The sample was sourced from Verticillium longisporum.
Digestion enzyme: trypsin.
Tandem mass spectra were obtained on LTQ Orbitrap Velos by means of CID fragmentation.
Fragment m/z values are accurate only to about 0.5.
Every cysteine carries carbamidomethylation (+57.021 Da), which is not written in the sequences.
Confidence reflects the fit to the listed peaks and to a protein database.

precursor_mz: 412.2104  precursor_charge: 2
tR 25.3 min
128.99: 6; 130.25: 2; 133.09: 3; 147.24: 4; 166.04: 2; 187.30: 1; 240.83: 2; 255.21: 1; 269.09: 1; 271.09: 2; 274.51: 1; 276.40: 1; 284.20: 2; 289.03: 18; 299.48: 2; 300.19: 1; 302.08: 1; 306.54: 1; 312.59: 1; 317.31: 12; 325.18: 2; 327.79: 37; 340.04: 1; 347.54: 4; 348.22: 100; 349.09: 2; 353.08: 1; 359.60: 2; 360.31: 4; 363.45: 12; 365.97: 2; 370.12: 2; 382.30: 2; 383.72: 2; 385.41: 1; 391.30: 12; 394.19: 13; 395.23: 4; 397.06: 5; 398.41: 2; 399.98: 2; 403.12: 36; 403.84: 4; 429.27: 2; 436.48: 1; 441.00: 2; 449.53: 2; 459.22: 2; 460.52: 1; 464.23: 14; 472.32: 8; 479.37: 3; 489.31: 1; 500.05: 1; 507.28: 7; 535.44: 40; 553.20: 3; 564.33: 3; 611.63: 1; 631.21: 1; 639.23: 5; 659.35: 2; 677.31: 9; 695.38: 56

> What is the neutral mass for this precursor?
It comes to 822.406 Da, via (m/z − 1.00728) × 2.

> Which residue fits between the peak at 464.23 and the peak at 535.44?
Gap 71.21: alanine (A), residue mass 71.04.

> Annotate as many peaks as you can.
y1	147.24
y3	317.31
y4	464.23
y5	535.44
y6	695.38
y6(2+)	348.22
y7(2+)	383.72
b3	289.03
b4	360.31
b5	507.28
b6	564.33
b7	677.31
b7-H2O	659.35
precursor-H2O(2+)	403.12

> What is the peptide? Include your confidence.
GACAFGLK - 99%

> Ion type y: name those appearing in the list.
y1, y3, y4, y5, y6 and y7.

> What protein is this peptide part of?
Peptide hydrolase (BN1708_015719, A0A0G4M7U2), residues 150 to 157.

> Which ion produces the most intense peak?
The ion at m/z 348.22 is y6(2+), corresponding to the last 6 residues (CAFGLK), charge 2+.